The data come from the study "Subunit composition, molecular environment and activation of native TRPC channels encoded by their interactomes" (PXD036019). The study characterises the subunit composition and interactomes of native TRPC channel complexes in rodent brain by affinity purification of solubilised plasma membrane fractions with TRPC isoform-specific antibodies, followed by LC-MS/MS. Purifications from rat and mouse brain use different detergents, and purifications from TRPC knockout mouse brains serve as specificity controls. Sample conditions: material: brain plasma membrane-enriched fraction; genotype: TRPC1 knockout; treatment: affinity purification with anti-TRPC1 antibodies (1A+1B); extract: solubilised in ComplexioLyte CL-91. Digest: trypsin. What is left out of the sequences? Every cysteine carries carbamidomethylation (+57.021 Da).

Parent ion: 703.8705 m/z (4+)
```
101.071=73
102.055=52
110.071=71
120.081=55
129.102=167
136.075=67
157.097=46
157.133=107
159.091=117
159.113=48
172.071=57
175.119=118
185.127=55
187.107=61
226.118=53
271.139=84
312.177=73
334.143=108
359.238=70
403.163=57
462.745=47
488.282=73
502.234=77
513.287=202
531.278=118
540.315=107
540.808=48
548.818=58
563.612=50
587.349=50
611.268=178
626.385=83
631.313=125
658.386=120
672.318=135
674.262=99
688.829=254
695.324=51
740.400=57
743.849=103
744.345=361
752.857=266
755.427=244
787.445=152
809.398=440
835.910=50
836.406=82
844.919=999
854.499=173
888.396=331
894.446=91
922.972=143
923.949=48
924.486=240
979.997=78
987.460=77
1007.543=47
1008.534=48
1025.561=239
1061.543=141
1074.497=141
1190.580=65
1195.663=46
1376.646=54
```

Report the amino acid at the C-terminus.
It is arginine (R).

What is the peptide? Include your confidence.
{"VGDKLLEVNGVALQDAEHHEAVEALR": "99%"}

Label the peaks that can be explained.
y1 175.119, y3 359.238, y4 488.282, y5 587.349, y6 658.386, y8 924.486, y8(2+) 462.745, y9 1061.543, y9(2+) 531.278, y10 1190.580, y11(2+) 631.313, y12 1376.646, y12(2+) 688.829, y13(2+) 752.857, y13(3+) 502.234, y14(2+) 809.398, y15(2+) 844.919, y15(3+) 563.612, y16(2+) 894.446, y17(2+) 922.972, y18(2+) 979.997, b2 157.097, b6 626.385, b7 755.427, b8 854.499, b10 1025.561, b12 1195.663, y13-18(2+) 743.849, y13-17(2+) 744.345, y15-18(2+) 835.910, y15-17(2+) 836.406, b10-18 1007.543, b10-17 1008.534, a2 129.102, internal AL-28 157.133, internal NG 172.071, internal AL 185.127, internal VNG 271.139, imm(Q) 101.071, imm(E) 102.055, imm(H) 110.071

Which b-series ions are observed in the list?
b2, b6, b7, b8, b10 and b12.

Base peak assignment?
The annotation at m/z 844.919 is y15(2+), which stands for the last 15 residues (ALQDAEHHEAVEALR), charge 2+.